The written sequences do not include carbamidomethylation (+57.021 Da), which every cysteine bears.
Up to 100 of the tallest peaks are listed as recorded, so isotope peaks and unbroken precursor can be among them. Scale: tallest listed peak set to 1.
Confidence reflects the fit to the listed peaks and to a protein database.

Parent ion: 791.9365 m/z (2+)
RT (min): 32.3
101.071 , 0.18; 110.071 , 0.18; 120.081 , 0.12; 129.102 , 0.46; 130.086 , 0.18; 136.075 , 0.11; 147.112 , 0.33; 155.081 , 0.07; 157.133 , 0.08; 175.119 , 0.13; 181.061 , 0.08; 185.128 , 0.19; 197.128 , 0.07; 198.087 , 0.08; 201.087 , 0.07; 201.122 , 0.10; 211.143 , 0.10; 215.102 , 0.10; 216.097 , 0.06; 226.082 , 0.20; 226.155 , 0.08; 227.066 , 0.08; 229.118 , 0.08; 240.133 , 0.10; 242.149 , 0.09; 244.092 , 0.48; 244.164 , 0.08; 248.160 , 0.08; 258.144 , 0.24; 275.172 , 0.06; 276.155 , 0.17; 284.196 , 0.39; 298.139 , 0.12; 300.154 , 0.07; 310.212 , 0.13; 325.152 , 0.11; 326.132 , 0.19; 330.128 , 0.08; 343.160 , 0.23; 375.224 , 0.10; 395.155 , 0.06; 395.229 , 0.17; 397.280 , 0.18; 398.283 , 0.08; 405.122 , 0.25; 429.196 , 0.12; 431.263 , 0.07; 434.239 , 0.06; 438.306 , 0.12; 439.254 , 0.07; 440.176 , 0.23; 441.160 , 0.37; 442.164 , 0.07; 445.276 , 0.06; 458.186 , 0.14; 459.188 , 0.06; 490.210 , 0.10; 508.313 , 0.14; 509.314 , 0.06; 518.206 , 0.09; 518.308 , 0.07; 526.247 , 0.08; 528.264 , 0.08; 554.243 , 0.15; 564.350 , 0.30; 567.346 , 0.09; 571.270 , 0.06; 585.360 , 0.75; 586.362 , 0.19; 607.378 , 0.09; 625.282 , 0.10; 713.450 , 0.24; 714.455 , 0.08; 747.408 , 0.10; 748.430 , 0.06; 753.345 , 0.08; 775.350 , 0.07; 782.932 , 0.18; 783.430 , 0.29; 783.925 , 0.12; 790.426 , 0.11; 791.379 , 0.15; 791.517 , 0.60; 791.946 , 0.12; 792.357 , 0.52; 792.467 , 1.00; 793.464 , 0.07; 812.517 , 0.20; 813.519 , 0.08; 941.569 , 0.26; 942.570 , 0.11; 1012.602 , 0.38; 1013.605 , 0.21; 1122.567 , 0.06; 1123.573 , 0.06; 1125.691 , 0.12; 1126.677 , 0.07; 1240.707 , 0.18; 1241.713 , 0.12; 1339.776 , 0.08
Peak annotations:
- 101.071: a1+
- 129.102: y1-H2O+
- 130.086: y1-NH3+
- 147.112: y1+
- 157.133: internal LA-CO
- 185.128: internal LA
- 201.087: internal AE
- 201.122: internal DL-CO
- 211.143: internal PL
- 215.102: internal DV
- 216.097: a2+
- 226.082: b2-H2O+
- 226.155: internal KP
- 227.066: b2-NH3+
- 229.118: internal DL
- 244.092: b2+
- 258.144: y2-H2O+
- 276.155: y2+
- 300.154: internal DLA
- 310.212: internal PLV
- 325.152: b3-H2O+
- 326.132: b3-NH3+
- 330.128: internal DVD
- 343.160: b3+
- 375.224: y3+
- 429.196: internal DLAE
- 438.306: internal VKPL
- 439.254: internal PLVE
- 440.176: b4-H2O+
- 441.160: b4-NH3+
- 442.164: b4-NH3+ M+1
- 458.186: b4+
- 459.188: b4+ M+1
- 554.243: b5-NH3+
- 567.346: y5-H2O+
- 571.270: b5+
- 585.360: y5+
- 586.362: y5+ M+1
- 625.282: b6-NH3+
- 713.450: y6+
- 714.455: y6+ M+1
- 753.345: b7-H2O+
- 782.932: prec-H2O++
- 783.430: prec-NH3++
- 783.925: prec-NH3++ M+1
- 812.517: y7+
- 813.519: y7+ M+1
- 941.569: y8+
- 942.570: y8+ M+1
- 1012.602: y9+
- 1013.605: y9+ M+1
- 1125.691: y10+
- 1240.707: y11+
- 1241.713: y11+ M+1
- 1339.776: y12+
Proposed peptide: QDVDLAEVKPLVEK (firm)
Elemental formula: C70H119N17O24 | Calculated monoisotopic mass: 1581.8614 Da | Precursor mass error: -1.9 ppm | Bonds covered: 11 of 13 | Protein match: Protein NDRG1 (NDRG1, Q92597)

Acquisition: The analysed material came from Homo sapiens. Conditions of this sample: run type: fraction series; strain: MHCC97H; material: cells; health: hepatocellular carcinoma; method: Q Exactive, data-dependent LC-MS/MS. Peptides were fragmented with HCD.